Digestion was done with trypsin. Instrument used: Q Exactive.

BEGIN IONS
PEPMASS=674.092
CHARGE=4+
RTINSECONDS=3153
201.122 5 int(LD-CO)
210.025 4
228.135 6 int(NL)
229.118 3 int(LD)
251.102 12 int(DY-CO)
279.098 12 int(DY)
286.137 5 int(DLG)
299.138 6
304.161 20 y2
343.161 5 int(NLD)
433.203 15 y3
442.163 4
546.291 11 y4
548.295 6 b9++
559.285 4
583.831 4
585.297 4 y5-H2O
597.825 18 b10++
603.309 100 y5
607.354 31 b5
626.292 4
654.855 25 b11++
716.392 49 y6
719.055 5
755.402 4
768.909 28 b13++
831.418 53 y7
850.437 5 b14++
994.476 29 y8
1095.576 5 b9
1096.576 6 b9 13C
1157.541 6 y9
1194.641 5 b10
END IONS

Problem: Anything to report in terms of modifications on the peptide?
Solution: No.

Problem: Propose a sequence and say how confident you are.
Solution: DKLIHPYLDVNLDYYDLGIEER [confident, 99%]

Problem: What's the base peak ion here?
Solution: Identity of m/z 603.309: y5 - the last 5 residues (GIEER), charge 1+.

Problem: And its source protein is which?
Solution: Isocitrate dehydrogenase [NADP] (RAM_04255, A0A9R0U699), residues 28 to 49.